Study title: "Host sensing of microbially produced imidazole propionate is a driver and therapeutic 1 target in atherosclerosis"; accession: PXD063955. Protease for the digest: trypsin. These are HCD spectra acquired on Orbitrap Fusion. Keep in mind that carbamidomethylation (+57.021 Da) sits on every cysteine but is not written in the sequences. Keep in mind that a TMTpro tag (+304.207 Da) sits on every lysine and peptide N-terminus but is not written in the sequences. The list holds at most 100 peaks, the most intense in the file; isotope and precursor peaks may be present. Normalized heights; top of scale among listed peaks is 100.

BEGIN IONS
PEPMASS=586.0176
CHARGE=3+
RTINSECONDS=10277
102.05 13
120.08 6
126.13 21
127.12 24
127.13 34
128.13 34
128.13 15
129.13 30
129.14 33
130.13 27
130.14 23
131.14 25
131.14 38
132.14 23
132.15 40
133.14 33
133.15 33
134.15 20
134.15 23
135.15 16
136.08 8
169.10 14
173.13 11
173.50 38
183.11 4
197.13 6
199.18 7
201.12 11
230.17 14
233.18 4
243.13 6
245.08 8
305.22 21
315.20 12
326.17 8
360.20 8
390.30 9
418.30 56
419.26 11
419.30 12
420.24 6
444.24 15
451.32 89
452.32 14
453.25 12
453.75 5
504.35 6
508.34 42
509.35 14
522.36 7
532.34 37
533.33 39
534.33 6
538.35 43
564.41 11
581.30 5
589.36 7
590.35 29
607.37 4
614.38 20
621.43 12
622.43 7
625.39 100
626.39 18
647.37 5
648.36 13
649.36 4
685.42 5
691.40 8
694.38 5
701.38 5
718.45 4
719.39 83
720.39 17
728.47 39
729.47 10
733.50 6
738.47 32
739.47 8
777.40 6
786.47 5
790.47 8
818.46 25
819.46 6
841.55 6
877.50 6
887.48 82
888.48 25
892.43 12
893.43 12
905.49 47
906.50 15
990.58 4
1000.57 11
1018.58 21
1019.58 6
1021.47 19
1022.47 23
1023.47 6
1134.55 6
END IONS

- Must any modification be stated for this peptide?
  None.

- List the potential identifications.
  NIPVLETAYK
How sure: fairly high

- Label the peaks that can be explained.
  y1 at 451.32, y2 at 614.38, y3 at 685.42, y4 at 786.47, b1 at 419.26, b2 at 532.34, b4 at 728.47, b5 at 841.55, a2 at 504.35, Imm-E at 102.05, Imm-Y at 136.08, intact tag at 305.22, reporter ion at 126.13, reporter ion at 127.12, reporter ion at 127.13, reporter ion at 128.13, reporter ion at 128.13, reporter ion at 129.13, reporter ion at 129.14, reporter ion at 130.13, reporter ion at 130.14, reporter ion at 131.14, reporter ion at 131.14, reporter ion at 132.14, reporter ion at 132.15, reporter ion at 133.14, reporter ion at 133.15, reporter ion at 134.15, reporter ion at 134.15, reporter ion at 135.15, y1 isotope at 452.32, b4 isotope at 729.47

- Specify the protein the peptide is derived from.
  Serine/threonine-protein kinase SMG1 (Smg1, Q8BKX6), residues 555 to 564.

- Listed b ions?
  b1, b2, b4 and b5.

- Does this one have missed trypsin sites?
  No.